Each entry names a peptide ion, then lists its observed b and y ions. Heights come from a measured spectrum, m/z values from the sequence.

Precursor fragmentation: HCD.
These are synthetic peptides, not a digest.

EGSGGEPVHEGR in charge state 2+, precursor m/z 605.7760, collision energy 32
175.119	3	y(1)
187.071	10	b(2)
232.140	15	y(2)
331.125	3	b(4)
347.685	24	y(6)++
361.183	16	y(3)
388.146	3	b(5)
469.228	9	y(9)++
498.242	28	y(4)
512.744	16	y(10)++
517.189	6	b(6)
541.255	11	y(11)++
694.363	100	y(6)
823.406	5	y(7)
850.369	3	b(9)
880.427	11	y(8)
937.449	11	y(9)
979.412	3	b(10)
1024.481	6	y(10)

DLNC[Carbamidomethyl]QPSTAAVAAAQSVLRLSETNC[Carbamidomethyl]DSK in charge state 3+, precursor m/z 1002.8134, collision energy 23
229.118	6	b(2)
234.145	2	y(2)
312.126	2	y(5)++
343.161	6	b(3)
503.192	8	b(4)
509.202	2	y(4)
631.250	7	b(5)
724.293	2	y(6)
854.420	3	y(15)++
889.939	2	y(16)++
925.457	3	y(17)++
974.991	5	y(18)++
977.494	2	b(19)++
1010.510	5	y(19)++
1046.029	5	y(20)++
1096.552	3	y(21)++
1140.068	3	y(22)++
1188.595	100	y(23)++
1192.597	2	b(23)++
1252.624	9	y(24)++
1332.639	7	y(25)++
1389.661	3	y(26)++

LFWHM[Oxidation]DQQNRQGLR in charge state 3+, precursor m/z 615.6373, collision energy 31
175.119	18	y(1)
261.160	28	b(2)
288.203	4	y(2)
345.224	3	y(3)
372.217	2	y(6)++
447.239	4	b(3)
473.283	4	y(4)
487.713	1	b(7)++
500.276	72	y(8)++
557.789	26	y(9)++
584.298	7	b(4)
631.307	62	y(10)++
699.836	100	y(11)++
779.354	2	b(12)++
792.876	90	y(12)++
835.896	2	b(13)++
846.360	5	b(6)
866.410	12	y(13)++
999.544	4	y(8)

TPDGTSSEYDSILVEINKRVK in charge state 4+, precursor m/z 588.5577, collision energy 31
147.113	30	y(1)
199.108	4	b(2)
246.181	3	y(2)
314.135	3	b(3)
371.156	8	b(4)
379.256	2	y(6)++
402.282	4	y(3)
443.777	11	y(7)++
472.204	9	b(5)
493.311	38	y(8)++
530.377	2	y(4)
549.853	100	y(9)++
559.236	9	b(6)
569.321	3	y(14)+++
606.395	32	y(10)++
644.420	7	y(5)
646.268	10	b(7)
649.911	79	y(11)++
707.425	88	y(12)++
757.504	10	y(6)
775.310	42	b(8)
788.956	50	y(13)++
853.478	6	y(14)++
886.547	16	y(7)
985.615	10	y(8)
1053.401	5	b(10)
1098.699	6	y(9)
1140.433	2	b(11)

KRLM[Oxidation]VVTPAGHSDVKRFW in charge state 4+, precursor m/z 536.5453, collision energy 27
205.097	48	y(1)
273.165	2	b(4)++
322.699	7	b(5)++
352.166	2	y(2)
368.219	10	y(5)++
372.233	13	b(6)++
422.757	10	b(7)++
425.732	2	y(6)++
433.891	20	y(11)+++
467.574	9	y(12)+++
469.248	6	y(7)++
470.250	3	b(13)+++
503.273	2	b(14)+++
537.778	5	y(8)++
566.288	9	y(9)++
601.807	9	y(10)++
636.362	4	y(4)
644.391	6	b(5)
647.358	34	b(12)++
650.333	100	y(11)++
672.360	3	y(17)+++
700.857	47	y(12)++
750.391	6	y(13)++
937.489	3	y(7)

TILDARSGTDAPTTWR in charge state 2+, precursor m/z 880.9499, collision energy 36
175.119	38	y(1)
215.139	29	b(2)
624.310	4	y(11)++
659.829	100	y(12)++
670.388	4	b(6)
731.383	95	y(6)
846.410	5	y(7)
1004.480	12	y(9)
1030.516	67	b(10)
1091.512	21	y(10)
1101.553	11	b(11)

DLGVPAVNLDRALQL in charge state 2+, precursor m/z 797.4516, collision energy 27
132.102	1	y(1)
229.118	18	b(2)
260.160	7	y(2)
286.140	95	b(3)
373.245	1	y(3)
385.208	24	b(4)
444.282	1	y(4)
482.261	1	b(5)
521.306	1	y(9)++
553.298	2	b(6)
600.383	3	y(5)
605.351	65	y(11)++
611.333	1	b(12)++
652.366	2	b(7)
654.885	2	y(12)++
667.875	1	b(13)++
683.396	1	y(13)++
715.410	3	y(6)
731.904	1	b(14)++
739.938	1	y(14)++
766.409	1	b(8)
828.494	2	y(7)
879.493	1	b(9)
942.537	10	y(8)
1041.605	6	y(9)
1112.642	3	y(10)
1150.621	1	b(11)
1209.695	100	y(11)
1221.659	1	b(12)
1308.763	1	y(12)
1334.743	6	b(13)
1365.785	2	y(13)

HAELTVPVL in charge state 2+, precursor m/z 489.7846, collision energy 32
132.102	22	y(1)
209.103	20	b(2)
231.170	8	y(2)
326.177	1	b(6)++
328.223	36	y(3)
338.146	14	b(3)
374.703	2	b(7)++
451.230	15	b(4)
552.278	33	b(5)
651.346	100	b(6)
748.399	3	b(7)
847.467	4	b(8)

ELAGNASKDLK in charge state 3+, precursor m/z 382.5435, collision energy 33
147.113	58	y(1)
243.134	2	b(2)
260.197	100	y(2)
331.198	7	y(6)++
371.193	1	b(4)
375.224	19	y(3)
388.219	10	y(7)++
416.730	25	y(8)++
452.248	17	y(9)++
503.319	13	y(4)
590.351	46	y(5)
661.388	45	y(6)
775.431	11	y(7)
832.452	10	y(8)
903.489	2	y(9)

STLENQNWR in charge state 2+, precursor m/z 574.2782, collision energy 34
175.119	24	y(1)
189.087	25	b(2)
302.171	2	b(3)
361.198	15	y(2)
475.241	20	y(3)
603.300	23	y(4)
717.343	88	y(5)
846.385	100	y(6)
959.469	55	y(7)

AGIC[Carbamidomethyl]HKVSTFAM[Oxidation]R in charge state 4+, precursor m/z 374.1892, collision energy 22
129.066	7	b(2)
175.119	12	y(1)
197.099	9	y(3)++
242.150	2	b(3)
270.634	3	y(4)++
322.154	43	y(2)
393.191	100	y(3)
418.202	2	y(10)+++
455.897	12	y(11)+++
474.904	24	y(12)+++
477.745	33	b(9)++
478.255	21	y(8)++
540.260	14	y(4)
546.785	3	y(9)++
551.279	16	b(10)++
626.800	14	y(10)++